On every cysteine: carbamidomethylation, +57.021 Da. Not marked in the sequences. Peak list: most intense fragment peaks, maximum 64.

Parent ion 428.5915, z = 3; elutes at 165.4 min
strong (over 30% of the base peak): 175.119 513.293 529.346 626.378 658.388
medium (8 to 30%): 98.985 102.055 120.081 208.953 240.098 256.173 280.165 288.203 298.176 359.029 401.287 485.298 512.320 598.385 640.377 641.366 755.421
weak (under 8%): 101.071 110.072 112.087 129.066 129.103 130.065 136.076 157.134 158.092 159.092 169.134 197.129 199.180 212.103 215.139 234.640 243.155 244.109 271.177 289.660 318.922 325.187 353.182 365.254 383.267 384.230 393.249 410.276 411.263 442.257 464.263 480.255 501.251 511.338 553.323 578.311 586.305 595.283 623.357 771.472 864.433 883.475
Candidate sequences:
1) ARRELEQLLR	0.95
PTMs: none; Calculated monoisotopic mass: 1282.7470 Da; Precursor mass error: +4.4 ppm; Backbone bonds with an ion: 6 of 9; Measured neutral mass: 1282.753 Da
Assigned peaks: 101.071 = Q immonium | 102.055 = E immonium | 112.087 = R-NH3 immonium | 158.092 = y1-NH3 | 175.119 = y1 | 271.177 = y2-NH3 | 288.203 = y2 | 401.287 = y3 | 485.298 = a4 | 511.338 = y4-H2O | 512.320 = y4-NH3 | 513.293 = b4 | 529.346 = y4 | 626.378 = b5 | 640.377 = y5-H2O | 641.366 = y5-NH3 | 658.388 = y5 | 755.421 = b6 | 771.472 = y6 | 883.475 = b7

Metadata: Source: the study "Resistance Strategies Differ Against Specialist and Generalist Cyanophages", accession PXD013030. Experimental condition: organism: Synechococcus; treatment: cyanophage infection. Enzyme: trypsin. Fragmentation by HCD; spectra measured on Q Exactive.